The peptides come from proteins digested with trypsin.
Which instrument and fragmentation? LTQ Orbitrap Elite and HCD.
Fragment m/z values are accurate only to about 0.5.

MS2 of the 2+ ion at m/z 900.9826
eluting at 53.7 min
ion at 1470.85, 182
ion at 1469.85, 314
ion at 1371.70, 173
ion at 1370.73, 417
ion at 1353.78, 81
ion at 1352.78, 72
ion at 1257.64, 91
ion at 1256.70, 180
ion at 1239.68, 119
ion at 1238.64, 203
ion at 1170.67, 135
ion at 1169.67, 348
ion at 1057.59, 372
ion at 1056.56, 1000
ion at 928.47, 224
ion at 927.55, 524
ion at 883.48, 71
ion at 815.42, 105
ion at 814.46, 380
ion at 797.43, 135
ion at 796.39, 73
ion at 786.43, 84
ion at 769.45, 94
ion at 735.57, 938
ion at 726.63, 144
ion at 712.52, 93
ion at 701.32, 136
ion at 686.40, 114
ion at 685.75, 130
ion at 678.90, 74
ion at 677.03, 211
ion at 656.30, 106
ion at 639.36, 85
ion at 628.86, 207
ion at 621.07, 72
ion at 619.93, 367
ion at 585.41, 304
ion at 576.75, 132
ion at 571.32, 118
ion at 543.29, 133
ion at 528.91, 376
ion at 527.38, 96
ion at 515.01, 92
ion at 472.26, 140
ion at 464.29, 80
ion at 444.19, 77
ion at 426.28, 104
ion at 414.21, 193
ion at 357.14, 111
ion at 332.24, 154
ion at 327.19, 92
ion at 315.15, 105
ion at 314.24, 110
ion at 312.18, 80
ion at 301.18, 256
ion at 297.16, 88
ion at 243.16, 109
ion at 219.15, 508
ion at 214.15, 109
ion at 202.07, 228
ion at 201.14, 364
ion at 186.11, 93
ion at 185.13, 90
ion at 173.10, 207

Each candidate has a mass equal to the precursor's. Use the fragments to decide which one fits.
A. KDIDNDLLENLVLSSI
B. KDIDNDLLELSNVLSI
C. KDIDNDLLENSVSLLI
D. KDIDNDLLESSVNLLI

The peptide is KDIDNDLLELSNVLSI (B). The matched b and y ions number 11 for A, 18 for B, 13 for C and 9 for D.

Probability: 0.99
Interpreted peaks: 1056.56 b9, 735.57 b13++, 927.55 b8, 219.15 y2, 1370.73 b12, 814.46 b7, 528.91 b9++, 1057.59 b9 iso1, 201.14 y2-H2O, 1169.67 b10, 1469.85 b13, 585.41 b10++, 928.47 b8 iso1, 628.86 b11++, 1238.64 b11-H2O, 1470.85 b13 iso1, 1256.70 b11, 1371.70 b12 iso1, 332.24 y3, 472.26 b4, 701.32 b6, 797.43 b7-NH3, 1170.67 b10 iso1, 357.14 b3, 314.24 y3-H2O, 815.42 b7 iso1, 527.38 y5-H2O, 1257.64 b11 iso1, 786.43 a7, 1353.78 b12-NH3, 464.29 b8++, 444.19 a4, 796.39 b7-H2O, 1352.78 b12-H2O